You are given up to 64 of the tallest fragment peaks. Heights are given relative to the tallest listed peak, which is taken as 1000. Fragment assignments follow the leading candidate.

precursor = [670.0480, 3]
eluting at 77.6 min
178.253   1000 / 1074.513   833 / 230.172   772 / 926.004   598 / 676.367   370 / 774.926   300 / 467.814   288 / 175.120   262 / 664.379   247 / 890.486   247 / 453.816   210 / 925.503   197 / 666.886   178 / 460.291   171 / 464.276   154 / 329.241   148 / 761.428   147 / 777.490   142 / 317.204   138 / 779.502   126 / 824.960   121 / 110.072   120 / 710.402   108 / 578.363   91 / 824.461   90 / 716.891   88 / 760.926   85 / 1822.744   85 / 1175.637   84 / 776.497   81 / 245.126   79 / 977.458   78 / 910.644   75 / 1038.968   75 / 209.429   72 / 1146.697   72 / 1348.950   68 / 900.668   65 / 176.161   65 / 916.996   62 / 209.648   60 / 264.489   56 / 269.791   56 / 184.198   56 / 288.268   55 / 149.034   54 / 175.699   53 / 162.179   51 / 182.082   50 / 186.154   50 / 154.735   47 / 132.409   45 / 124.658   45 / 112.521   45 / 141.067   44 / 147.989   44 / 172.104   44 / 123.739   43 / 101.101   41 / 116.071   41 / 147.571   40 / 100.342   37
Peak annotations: [(1074.51, "y10"), (230.17, "whole tag"), (676.37, "y6"), (774.93, "b10 2+"), (467.81, "b4 2+"), (175.12, "y1"), (666.89, "b8 2+"), (460.29, "y4"), (464.28, "b2"), (317.20, "b1"), (824.96, "b11 2+ iso1"), (710.40, "b9 2+"), (824.46, "b11 2+"), (245.13, "y2-NH3"), (977.46, "y9")]
First choice: (tmt)-SFLK(tmt)PGEDSEVVSR
Confidence: confident
Modified residues: a TMT 6/10/11-plex tag on the N-terminus and a TMT 6/10/11-plex tag on K4 | Elemental formula: C83[13C]8H148N20[15N]2O28 | Calculated monoisotopic mass: 2007.1043 Da | Share of listed intensity explained: 43% | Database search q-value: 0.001 | Residues whose order the peaks leave open: L3-K4, G6-D8, V12-S13

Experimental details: This sample is of Desulfitobacterium hafniense DCB-2 origin. Sample details: strain: DCB-2; material: cells; extract: OFF-Gel peptide fraction; fraction: 03. Proteolytic enzyme: trypsin. Which instrument and fragmentation? Orbitrap Fusion Lumos and HCD.